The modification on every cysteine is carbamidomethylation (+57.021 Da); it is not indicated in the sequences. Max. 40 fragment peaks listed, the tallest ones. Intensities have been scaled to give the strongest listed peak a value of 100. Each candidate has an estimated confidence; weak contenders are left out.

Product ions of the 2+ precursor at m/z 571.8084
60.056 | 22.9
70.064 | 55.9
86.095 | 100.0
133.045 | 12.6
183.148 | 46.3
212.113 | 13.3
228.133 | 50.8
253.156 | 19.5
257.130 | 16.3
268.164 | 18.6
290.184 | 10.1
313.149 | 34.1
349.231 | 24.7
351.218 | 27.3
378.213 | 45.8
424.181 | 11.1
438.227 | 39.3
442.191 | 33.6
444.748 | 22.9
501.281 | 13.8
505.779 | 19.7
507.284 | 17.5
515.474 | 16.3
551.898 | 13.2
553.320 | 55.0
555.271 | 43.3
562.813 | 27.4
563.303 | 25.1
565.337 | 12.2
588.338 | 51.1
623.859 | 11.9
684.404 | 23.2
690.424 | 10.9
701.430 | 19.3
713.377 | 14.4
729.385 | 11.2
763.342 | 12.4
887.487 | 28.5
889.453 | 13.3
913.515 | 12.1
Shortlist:
1. [Formyl]-NIGELGVEKR: 30%
Neutral mass: 1141.602 Da
Ions assigned:
imm. L/I: 86.095
a2: 228.133
b3: 313.149
y6²⁺: 351.218
b4-H2O: 424.181
b4: 442.191
b5: 555.271
prec-H2O²⁺: 562.813
prec-NH3²⁺: 563.303
y5: 588.338
y6-NH3: 684.404
y6: 701.430
y8: 887.487

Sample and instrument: The digest was prepared with trypsin. Precursors were fragmented using CID.